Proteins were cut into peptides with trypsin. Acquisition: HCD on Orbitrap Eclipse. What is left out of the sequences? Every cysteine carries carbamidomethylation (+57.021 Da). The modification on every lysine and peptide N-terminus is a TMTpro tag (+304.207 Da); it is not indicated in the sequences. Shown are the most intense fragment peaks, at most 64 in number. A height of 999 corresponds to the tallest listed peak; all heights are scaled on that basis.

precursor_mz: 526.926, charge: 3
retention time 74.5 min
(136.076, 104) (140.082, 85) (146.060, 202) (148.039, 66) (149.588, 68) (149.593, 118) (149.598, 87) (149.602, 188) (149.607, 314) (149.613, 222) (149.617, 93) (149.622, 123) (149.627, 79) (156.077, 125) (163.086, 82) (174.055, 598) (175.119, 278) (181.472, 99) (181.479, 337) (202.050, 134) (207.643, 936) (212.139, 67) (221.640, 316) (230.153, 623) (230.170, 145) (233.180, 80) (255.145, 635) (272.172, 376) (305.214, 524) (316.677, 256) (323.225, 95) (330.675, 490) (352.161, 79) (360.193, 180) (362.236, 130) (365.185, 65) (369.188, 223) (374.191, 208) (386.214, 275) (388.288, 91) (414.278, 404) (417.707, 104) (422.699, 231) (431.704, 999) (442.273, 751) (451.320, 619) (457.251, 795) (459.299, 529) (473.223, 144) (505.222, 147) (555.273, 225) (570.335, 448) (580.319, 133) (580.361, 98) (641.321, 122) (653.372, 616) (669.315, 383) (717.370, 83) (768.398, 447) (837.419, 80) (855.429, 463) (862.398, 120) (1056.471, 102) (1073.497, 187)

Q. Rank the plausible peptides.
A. {"HW(+31.99)SDM(+15.99)LANPR": 0.90}

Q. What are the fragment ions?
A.
175.119 → y1
221.640 → b1 2+
255.145 → y2-NH3
272.172 → y2
305.214 → intact tag
330.675 → b2 2+
365.185 → b3-H2O 2+
369.188 → y3-NH3
374.191 → b3 2+
386.214 → y3
414.278 → a1
422.699 → b4-H2O 2+
431.704 → b4 2+
442.273 → b1
457.251 → y4
505.222 → b5 2+
570.335 → y5
653.372 → y6-CH4SO
717.370 → y6
768.398 → y7-CH4SO
855.429 → y8-CH4SO
862.398 → b4
1073.497 → y9-CH4SO

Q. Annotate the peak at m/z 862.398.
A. The ion at m/z 862.398 is b4, corresponding to the first 4 residues (HWSD), charge 1+.

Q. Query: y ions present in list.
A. y1, y2, y3, y4, y5 and y6.